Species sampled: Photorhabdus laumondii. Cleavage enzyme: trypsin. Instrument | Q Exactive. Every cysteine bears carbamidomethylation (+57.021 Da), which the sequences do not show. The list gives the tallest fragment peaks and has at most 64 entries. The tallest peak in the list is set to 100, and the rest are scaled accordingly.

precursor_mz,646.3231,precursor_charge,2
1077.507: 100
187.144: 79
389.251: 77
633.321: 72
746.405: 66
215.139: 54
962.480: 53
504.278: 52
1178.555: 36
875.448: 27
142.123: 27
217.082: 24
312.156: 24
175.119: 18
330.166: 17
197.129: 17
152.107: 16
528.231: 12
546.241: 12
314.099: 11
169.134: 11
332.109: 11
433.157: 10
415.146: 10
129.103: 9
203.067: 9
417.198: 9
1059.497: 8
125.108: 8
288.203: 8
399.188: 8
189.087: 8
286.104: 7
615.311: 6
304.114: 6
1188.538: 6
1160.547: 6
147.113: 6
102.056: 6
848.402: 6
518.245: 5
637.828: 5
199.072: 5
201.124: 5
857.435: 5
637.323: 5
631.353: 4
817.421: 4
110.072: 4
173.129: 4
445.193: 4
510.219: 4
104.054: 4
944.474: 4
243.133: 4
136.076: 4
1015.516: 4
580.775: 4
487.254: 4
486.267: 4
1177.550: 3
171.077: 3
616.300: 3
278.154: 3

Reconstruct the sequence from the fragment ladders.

The precursor sits at m/z 646.3231 with charge 2+, so the neutral mass is 1290.632 Da.

y series, read from the C-terminus, beginning at water plus a proton (19.018):
y1 175.119: +156.101 = R
y2 288.203: +113.084 = L/I
y3 389.251: +101.048 = T
y4 504.278: +115.027 = possibly D
y5 633.321: +129.043 = E
y6 746.405: +113.084 = L/I
y7 875.448: +129.043 = E
y8 962.480: +87.032 = S
y9 1077.507: +115.027 = D
y10 1178.555: +101.048 = T
Whole peptide (MH+) minus the last y ion: 113.08 = L/I

b-ion ladder, read starting at the N-terminus, from a single proton (1.007):
b2 215.139: +214.132 = a gap that may be L/I + T (this step gives no order)
b3 330.166: +115.027 = D
b4 417.198: +87.032 = S
b5 546.241: +129.043 = E

That gives LTDSELE[gap 115.027]TLR; these steps do not settle the rest. L stands for leucine or isoleucine, which have the same mass.

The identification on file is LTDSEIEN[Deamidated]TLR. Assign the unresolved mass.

N[Deamidated] accounts for the 115.027 gap (calc. 115.027).
Its calculated mass is 1290.630 Da, and the precursor gives 1290.632.

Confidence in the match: 99%
Fragment ions:
102.056 imm E
175.119 y1
187.144 a2
189.087 internal TD-CO
197.129 b2-H2O
199.072 internal TD-H2O
203.067 internal DS
215.139 b2
217.082 internal TD
243.133 internal EI
286.104 internal TDS-H2O
288.203 y2
304.114 internal TDS
312.156 b3-H2O
314.099 internal DSE-H2O
330.166 b3
332.109 internal DSE
389.251 y3
399.188 b4-H2O
417.198 b4
433.157 internal TDSE
445.193 internal DSEI
486.267 y4-H2O
487.254 y4-NH3
504.278 y4
518.245 a5
528.231 b5-H2O
546.241 b5
580.775 y10-H2O^2+
615.311 y5-H2O
616.300 y5-NH3
633.321 y5
637.323 p-H2O^2+
637.828 p-H2O^2+ isotope
746.405 y6
857.435 y7-H2O
875.448 y7
944.474 y8-H2O
962.480 y8
1059.497 y9-H2O
1077.507 y9
1160.547 y10-H2O
1178.555 y10